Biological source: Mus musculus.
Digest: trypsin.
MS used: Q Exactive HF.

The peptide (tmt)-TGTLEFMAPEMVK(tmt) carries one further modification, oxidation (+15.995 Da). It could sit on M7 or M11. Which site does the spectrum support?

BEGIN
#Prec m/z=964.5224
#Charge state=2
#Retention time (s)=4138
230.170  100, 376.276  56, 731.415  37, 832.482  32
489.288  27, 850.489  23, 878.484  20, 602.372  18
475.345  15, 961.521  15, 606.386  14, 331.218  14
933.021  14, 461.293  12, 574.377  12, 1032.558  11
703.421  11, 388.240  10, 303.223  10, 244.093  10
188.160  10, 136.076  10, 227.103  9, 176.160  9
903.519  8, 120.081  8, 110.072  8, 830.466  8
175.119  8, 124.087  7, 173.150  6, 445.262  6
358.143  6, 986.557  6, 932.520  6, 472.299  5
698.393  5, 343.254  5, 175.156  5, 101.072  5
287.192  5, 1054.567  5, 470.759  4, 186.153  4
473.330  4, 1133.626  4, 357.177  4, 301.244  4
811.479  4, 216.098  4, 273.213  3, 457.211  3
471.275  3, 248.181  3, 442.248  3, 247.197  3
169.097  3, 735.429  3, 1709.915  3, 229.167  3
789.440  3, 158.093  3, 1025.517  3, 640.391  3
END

Modification site M7, peptide (tmt)-TGTLEFM(ox)APEMVK(tmt). The site that agrees with y3+ at 606.386, y5+ at 832.482 and y6+ at 903.519 is M7 and not M11.

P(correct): 0.99
Annotation: 230.170 tag ion | 376.276 y1+ | 731.415 b5+ | 832.482 y5+ | 489.288 b3+ | 850.489 a6+ | 878.484 b6+ | 602.372 b4+ | 475.345 y2+ | 961.521 b7-CH4SO+ | 606.386 y3+ | 331.218 b1+ | 461.293 a3+ | 574.377 a4+ | 1032.558 b8-CH4SO+ | 703.421 a5+ | 388.240 b2+ | 303.223 a1+ | 227.103 int(PE) | 903.519 y6+ | 120.081 imm F | 358.143 int(PEM) | 986.557 y7-CH4SO+ | 932.520 precursor-CH4SO++ | 1133.626 y8-CH4SO+ | 457.211 int(PEMV) | 471.275 b3-H2O+ | 169.097 int(AP) | 735.429 y4+ | 1025.517 b7+